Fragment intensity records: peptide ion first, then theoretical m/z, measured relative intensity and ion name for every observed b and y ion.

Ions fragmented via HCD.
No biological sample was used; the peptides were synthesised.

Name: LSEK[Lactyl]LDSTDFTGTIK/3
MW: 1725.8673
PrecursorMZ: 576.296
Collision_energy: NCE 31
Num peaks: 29
147.113 63 y1
181.126 1 y3++
201.123 65 b2
260.160 3 y5++
260.197 20 y2
265.645 3 b4++
322.187 1 b5++
330.166 40 b3
333.695 7 y6++
361.245 13 y3
379.700 8 b6++
418.266 50 y4
441.732 9 y8++
519.314 96 y5
530.282 72 b4
599.304 11 y11++
604.788 1 b10++
643.366 41 b5
655.312 10 b11++
666.382 98 y6
699.362 4 y12++
758.393 21 b6
781.409 100 y7
845.425 6 b7
882.457 42 y8
946.473 1 b8
969.489 18 y9
1061.500 3 b9
1084.516 13 y10

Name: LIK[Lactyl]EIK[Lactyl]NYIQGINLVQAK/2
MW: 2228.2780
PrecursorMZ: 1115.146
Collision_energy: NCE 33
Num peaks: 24
147.113 21 y1
218.150 27 y2
227.175 11 b2
346.208 54 y3
427.292 93 b3
445.277 46 y4
556.334 100 b4
558.361 22 y5
669.418 20 b5
672.404 71 y6
785.488 17 y7
842.509 82 y8
869.534 14 b6
970.568 52 y9
983.577 7 b7
1083.652 66 y10
1146.641 26 b8
1246.715 49 y11
1259.725 6 b9
1360.758 65 y12
1560.874 56 y13
1673.958 21 y14
1785.016 4 b14
1803.001 16 y15

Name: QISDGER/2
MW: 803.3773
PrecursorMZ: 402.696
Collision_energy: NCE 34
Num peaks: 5
175.119 100 y1
242.150 4 b2
329.182 3 b3
361.183 2 y3
676.326 2 y6

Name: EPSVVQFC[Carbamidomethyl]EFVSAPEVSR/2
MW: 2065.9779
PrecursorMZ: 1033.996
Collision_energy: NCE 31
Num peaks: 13
175.119 75 y1
227.103 28 b2
361.219 24 y3
587.315 65 y5
658.352 26 y6
714.335 2 y12++
745.384 100 y7
844.452 20 y8
947.429 59 b8
1280.594 43 y11
1427.662 29 y12
1555.721 21 y13
1654.789 13 y14

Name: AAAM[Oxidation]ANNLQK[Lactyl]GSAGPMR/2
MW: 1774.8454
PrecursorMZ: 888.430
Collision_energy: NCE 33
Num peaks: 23
143.081 12 b2
175.119 16 y1
214.119 35 b3
306.159 1 y2
361.154 24 b4
403.212 17 y3
432.191 9 b5
460.234 42 y4
531.271 24 y5
546.234 5 b6
618.303 20 y6
660.277 5 b7
675.324 100 y7
773.361 11 b8
875.440 79 y8
901.420 2 b9
1003.499 89 y9
1101.536 1 b10
1116.583 54 y10
1230.626 48 y11
1344.669 58 y12
1415.706 55 y13
1562.741 2 y14

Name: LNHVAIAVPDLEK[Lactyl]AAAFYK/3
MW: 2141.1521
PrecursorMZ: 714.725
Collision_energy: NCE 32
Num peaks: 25
147.113 100 y1
228.134 3 b2
268.153 15 b5++
310.176 42 y2
365.193 21 b3
409.748 3 b8++
457.245 28 y3
464.262 43 b4
500.261 4 y8++
528.282 41 y4
535.299 77 b5
599.319 11 y5
648.383 33 b6
662.843 19 y11++
670.356 56 y6
712.377 16 y12++
719.420 97 b7
772.428 2 b14++
804.438 79 y14++
818.488 65 b8
870.472 32 y7
998.531 5 b18++
999.515 34 y8
1112.599 31 y9
1324.678 22 y11

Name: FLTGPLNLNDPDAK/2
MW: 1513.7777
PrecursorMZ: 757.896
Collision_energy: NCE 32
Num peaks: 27
147.113 21 y1
218.150 40 y2
261.160 56 b2
333.177 7 y3
362.207 13 b3
419.229 4 b4
430.230 100 y4
500.259 2 y9++
516.282 5 b5
545.257 14 y5
548.785 30 y10++
577.296 14 y11++
627.820 21 y12++
629.366 4 b6
659.299 26 y6
684.362 3 y13++
743.409 1 b7
772.384 34 y7
856.493 2 b8
886.427 36 y8
999.511 12 y9
1085.563 4 b10
1096.563 32 y10
1153.585 27 y11
1254.632 42 y12
1297.642 1 b12
1368.679 1 b13